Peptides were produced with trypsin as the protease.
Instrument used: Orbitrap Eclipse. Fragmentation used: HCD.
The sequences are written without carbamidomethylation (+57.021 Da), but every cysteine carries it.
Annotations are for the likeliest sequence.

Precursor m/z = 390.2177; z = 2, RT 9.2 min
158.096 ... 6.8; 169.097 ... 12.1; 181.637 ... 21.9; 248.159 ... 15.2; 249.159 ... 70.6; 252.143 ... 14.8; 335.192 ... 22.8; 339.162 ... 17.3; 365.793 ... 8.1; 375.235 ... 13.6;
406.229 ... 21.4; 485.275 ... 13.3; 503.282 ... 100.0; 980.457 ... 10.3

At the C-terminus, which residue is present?
It is lysine (K).

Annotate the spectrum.
169.097 (internal PA) | 248.159 (y2) | 249.159 (a2) | 252.143 (y5^2) | 335.192 (y3) | 406.229 (y4) | 485.275 (y5-18) | 503.282 (y5)

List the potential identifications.
LYPASTK
Posterior probability: 0.99